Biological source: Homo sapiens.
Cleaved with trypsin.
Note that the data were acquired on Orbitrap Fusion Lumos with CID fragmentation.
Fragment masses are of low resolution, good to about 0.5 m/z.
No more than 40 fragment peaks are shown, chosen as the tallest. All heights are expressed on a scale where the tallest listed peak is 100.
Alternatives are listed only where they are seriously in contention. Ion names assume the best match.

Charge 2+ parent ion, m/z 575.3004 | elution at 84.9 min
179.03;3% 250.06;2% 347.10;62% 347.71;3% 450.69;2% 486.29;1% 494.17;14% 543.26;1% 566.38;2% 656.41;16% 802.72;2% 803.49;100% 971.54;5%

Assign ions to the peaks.
179.03 y1 +C(cam)
250.06 y2 +A
347.10 y3 +P
494.17 y4 +F
543.26 b3 +(tmt)-NQA
656.41 b4 +L
803.49 b5 +F
971.54 b7 +PA

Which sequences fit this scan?
* (tmt)-NQALFPAC(cam) - 99%

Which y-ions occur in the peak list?
y1, y2, y3 and y4.